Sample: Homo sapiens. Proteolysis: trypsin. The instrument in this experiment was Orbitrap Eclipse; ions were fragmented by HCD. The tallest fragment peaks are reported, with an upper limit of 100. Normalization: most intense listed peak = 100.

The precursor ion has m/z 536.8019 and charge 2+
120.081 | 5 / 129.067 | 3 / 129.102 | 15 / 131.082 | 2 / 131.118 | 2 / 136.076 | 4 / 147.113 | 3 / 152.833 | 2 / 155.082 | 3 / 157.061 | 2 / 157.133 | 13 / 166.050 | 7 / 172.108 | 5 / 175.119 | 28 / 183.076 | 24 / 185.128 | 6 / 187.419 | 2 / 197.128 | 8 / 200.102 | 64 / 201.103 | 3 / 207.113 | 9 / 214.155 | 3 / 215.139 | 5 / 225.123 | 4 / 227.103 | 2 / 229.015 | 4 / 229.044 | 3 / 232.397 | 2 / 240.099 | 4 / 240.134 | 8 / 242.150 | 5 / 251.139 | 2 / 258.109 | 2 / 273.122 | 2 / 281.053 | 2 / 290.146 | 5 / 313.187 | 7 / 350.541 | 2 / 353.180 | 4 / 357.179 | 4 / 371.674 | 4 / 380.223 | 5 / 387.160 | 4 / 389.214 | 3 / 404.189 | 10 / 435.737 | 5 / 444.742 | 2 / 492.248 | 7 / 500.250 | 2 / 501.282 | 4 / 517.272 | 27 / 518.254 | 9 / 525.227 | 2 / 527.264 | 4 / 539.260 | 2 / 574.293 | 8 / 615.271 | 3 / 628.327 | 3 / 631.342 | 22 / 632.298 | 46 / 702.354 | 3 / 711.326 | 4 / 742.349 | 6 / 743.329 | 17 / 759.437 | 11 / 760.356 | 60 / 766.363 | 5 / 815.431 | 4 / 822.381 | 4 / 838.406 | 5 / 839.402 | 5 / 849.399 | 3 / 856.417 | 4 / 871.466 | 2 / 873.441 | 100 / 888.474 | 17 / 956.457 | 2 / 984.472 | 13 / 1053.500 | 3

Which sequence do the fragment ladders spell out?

The 2+ precursor ion, m/z 536.8019, has neutral mass 1071.589 Da.

y-ion ladder, read starting at the C-terminus, from H2O plus a proton (19.018):
y1 175.119: +156.101 = R
y2 290.146: +115.027 = D
y3 389.214: +99.068 = V
y4 518.254: +129.040 = E
y5 631.342: +113.088 = L/I
y6 759.437: +128.095 = K
y7 888.474: +129.037 = E
The last y ion falls 184.12 short of MH+, which corresponds to a gap that fits A + L/I (order open)

What the steps support is [gap 184.12]EKLEVDR; they leave the rest open. L = Leu or Ile.

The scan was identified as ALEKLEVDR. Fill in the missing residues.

184.12 Da is AL, whose residues add up to 184.121.
Whole peptide: calculated 1071.592 Da, measured 1071.589.

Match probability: 99%
Fragment annotation: 157.133 [a2+], 175.119 [y1+], 185.128 [b2+], 273.122 [y2-NH3+], 290.146 [y2+], 380.223 [y6++], 389.214 [y3+], 435.737 [y7-H2O++], 444.742 [y7++], 500.250 [y4-H2O+], 501.282 [y8++], 518.254 [y4+], 631.342 [y5+], 759.437 [y6+], 888.474 [y7+]
Probably co-isolated: AQLQDLNDR [z=2] - 200.102 [b2+], 313.187 [b3+], 404.189 [y3+], 517.272 [y4+], 632.298 [y5+], 760.356 [y6+], 873.441 [y7+]